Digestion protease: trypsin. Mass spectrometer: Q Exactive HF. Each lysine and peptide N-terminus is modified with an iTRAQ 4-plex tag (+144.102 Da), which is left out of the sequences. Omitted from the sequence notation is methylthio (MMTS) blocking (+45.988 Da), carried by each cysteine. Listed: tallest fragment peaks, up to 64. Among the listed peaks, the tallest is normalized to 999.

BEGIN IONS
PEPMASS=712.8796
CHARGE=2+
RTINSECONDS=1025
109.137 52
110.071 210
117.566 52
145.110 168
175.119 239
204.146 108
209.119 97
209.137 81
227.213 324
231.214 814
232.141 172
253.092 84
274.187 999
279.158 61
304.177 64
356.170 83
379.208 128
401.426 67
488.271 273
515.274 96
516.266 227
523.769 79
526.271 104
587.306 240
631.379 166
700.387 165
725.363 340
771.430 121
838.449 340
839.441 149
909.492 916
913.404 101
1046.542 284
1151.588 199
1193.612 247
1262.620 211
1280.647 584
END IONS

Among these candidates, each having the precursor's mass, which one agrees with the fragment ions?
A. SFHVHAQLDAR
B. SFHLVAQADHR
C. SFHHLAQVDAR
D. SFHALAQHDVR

D
Matched fragment ions of the b and y series: 8 for A, 8 for B, 8 for C and 16 for D.

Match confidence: 0.99
Explained peaks: {"110.071": "immonium H", "145.110": "cleaved tag", "175.119": "y1", "204.146": "a1", "232.141": "b1", "253.092": "internal-HD", "274.187": "y2", "356.170": "internal-FHA", "379.208": "b2", "488.271": "a3", "516.266": "b3", "523.769": "y9^2", "526.271": "y4", "587.306": "b4", "700.387": "b5", "725.363": "y6", "771.430": "b6", "838.449": "y7", "909.492": "y8", "1046.542": "y9", "1151.588": "b9", "1193.612": "y10"}